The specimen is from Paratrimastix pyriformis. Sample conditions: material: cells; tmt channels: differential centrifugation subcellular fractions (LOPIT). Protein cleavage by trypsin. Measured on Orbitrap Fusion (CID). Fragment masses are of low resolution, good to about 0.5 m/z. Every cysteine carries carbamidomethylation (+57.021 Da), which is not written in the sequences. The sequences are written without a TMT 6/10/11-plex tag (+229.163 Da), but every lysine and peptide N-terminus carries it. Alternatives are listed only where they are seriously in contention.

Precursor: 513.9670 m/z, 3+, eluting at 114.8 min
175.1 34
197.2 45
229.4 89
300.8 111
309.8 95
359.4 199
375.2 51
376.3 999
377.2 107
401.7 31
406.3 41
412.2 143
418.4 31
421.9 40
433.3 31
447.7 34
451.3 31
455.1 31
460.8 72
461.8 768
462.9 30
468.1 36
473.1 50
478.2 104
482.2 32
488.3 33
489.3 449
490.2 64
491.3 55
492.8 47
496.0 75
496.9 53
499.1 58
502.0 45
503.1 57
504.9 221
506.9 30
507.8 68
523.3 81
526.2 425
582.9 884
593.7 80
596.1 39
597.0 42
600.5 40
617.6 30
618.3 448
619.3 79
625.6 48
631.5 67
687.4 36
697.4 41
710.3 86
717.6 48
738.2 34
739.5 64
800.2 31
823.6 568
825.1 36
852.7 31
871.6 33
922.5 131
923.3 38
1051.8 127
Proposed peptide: EMYGLVEIK [very high]
Modified residues: only the fixed ones
Monoisotopic mass: 1538.8784 Da
Precursor error: +0.5 ppm
Source protein: Small nuclear ribonucleoprotein component (PAPYR_3939, A0ABQ8UKZ9)
Position in protein: 693-701
Taxon: Paratrimastix pyriformis
Neutral mass: 1538.879 Da
Order not shown by the fragments: E1-G4
Peak annotations:
| m/z | ion |
|---|---|
| 376.3 | y1 |
| 489.3 | y2 |
| 618.3 | y3 |
| 309.8 | y3^2 |
| 717.6 | y4 |
| 710.3 | b4 |
| 823.6 | b5 |
| 412.2 | b5^2 |
| 922.5 | b6 |
| 461.8 | b6^2 |
| 582.9 | b8^2 |
| 600.5 | y3-H2O |
| 359.4 | y4^2 or b1 |
| 526.2 | b7^2 or y7^2 |
| 377.2 | y1 isotope |
| 619.3 | y3 isotope |
| 923.3 | b6 isotope |